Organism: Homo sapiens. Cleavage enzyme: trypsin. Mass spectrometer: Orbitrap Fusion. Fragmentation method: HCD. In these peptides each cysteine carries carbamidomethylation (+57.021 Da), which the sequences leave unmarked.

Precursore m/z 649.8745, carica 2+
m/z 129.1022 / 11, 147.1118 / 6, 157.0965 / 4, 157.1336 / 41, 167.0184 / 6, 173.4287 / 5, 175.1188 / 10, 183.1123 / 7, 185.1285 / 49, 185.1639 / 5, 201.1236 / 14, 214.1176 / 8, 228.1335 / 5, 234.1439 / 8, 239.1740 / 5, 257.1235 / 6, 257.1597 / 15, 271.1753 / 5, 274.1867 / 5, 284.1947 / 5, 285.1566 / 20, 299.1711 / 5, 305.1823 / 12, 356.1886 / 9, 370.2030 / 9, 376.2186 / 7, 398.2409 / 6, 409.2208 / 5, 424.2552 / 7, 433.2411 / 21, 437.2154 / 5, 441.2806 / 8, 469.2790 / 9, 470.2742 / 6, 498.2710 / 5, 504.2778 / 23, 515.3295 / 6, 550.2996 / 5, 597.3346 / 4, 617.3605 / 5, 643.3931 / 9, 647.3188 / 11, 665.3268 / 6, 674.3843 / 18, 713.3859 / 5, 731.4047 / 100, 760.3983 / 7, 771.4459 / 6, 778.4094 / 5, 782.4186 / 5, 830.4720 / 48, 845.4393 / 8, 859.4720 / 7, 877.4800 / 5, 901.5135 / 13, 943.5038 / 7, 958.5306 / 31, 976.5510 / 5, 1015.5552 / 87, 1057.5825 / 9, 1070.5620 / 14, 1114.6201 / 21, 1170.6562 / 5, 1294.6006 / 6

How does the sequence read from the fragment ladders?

Precursor record: m/z 649.8745 | charge 2+ | neutral mass 1297.734 Da.

y series read C-terminus first; origin at water plus a proton (19.018):
y1 147.1118: +128.0940 = K
y2 234.1439: +87.0321 = S
y3 305.1823: +71.0384 = A
y4 376.2186: +71.0363 = A
y5 433.2411: +57.0225 = G
y6 504.2778: +71.0367 = A
y7 617.3605: +113.0827 = L/I
y8 674.3843: +57.0238 = G
y9 731.4047: +57.0204 = G
y10 830.4720: +99.0673 = V
y11 901.5135: +71.0415 = A
y12 958.5306: +57.0171 = G
y13 1015.5552: +57.0246 = G
y14 1114.6201: +99.0649 = V
Difference between MH+ and the last y ion: 184.12 = a gap that could be A + L/I

b series read N-terminus first; origin at a proton (1.007):
b2 185.1285: +184.1212 = a gap that could be A + L/I
b3 284.1947: +99.0662 = V
b ion 398.2409: +114.0462 = a gap consistent with N, or G + G
b ion 469.2790: +71.0381 = A

The steps fix {184.1212}VGGAVGGLAGAASK, where a mass stands for residues that they leave open. I and L are not distinguished.

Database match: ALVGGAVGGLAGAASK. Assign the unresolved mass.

- AL: calculated 184.121, observed 184.1212
The peptide's calculated mass is 1297.735 Da.

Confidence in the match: 0.99
Identified fragments: 129.1022 [y1-H2O] | 147.1118 [y1] | 157.0965 [int(VG)] | 157.1336 [a2] | 185.1285 [b2] | 214.1176 [int(VGG)] | 228.1335 [int(GAV)] | 234.1439 [y2] | 284.1947 [b3] | 285.1566 [int(VGGA)] | 299.1711 [int(GGLA)] | 305.1823 [y3] | 376.2186 [y4] | 398.2409 [b5] | 433.2411 [y5] | 441.2806 [a6] | 469.2790 [b6] | 504.2778 [y6] | 617.3605 [y7] | 674.3843 [y8] | 731.4047 [y9] | 830.4720 [y10] | 901.5135 [y11] | 958.5306 [y12] | 976.5510 [b13-H2O] | 1015.5552 [y13] | 1114.6201 [y14]